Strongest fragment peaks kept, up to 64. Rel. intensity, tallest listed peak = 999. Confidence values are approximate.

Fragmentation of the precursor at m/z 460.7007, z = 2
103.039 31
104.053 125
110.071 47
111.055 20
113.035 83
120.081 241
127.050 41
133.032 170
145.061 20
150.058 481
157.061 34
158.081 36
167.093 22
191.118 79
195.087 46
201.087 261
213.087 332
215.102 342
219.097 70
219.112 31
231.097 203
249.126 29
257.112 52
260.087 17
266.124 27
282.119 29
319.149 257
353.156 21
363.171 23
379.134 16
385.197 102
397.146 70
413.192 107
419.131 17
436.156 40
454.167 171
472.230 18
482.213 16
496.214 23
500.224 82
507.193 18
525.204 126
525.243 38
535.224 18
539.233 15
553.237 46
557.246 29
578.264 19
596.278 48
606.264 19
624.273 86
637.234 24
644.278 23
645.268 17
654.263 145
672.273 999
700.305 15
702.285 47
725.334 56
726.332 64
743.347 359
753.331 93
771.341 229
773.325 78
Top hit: FAGHSGDVM [firm, 99%]
PTMs: none; Formula: C39H57N11O13S; Calculated mass: 919.3858 Da; Error: +1.1 ppm; Backbone bonds with an ion: 8 of 8; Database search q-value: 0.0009
Fragment assignments: {"Imm-M": 104.05, "Imm-H": 110.07, "Imm-F": 120.08, "internal SG-H2O": 127.05, "internal SG": 145.06, "y1": 150.06, "internal GH-CO": 167.09, "a2": 191.12, "internal GH": 195.09, "internal DV": 215.10, "b2": 219.11, "y2": 249.13, "internal SGD": 260.09, "internal AGH": 266.12, "internal GHS": 282.12, "internal AGHS": 353.16, "a4": 385.20, "internal HSGD": 397.15, "b4": 413.19, "a5": 472.23, "b5-H2O": 482.21, "b5": 500.22, "b6-H2O": 539.23, "b6": 557.25, "a7": 644.28, "y6": 645.27, "b7-H2O": 654.26, "b7": 672.27, "y7": 702.29, "a8": 743.35, "b8-H2O": 753.33, "b8": 771.34, "y8": 773.33}

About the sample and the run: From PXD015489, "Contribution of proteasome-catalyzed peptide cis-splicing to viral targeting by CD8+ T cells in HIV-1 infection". Sample from Homo sapiens. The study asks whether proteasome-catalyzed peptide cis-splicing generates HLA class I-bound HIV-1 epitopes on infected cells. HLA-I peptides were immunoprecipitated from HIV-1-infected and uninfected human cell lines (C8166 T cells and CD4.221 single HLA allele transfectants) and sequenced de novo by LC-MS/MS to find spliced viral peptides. Sample details: strain: CD4.221 HLA-C*03:03 transfectant; material: B cell line cells; treatment: HIV-1 NL4-3 infection; extract: HLA class I-bound peptides (W6/32 immunoprecipitation). The peptides were analyzed without enzymatic digestion. Spectra were acquired on Orbitrap Fusion Lumos.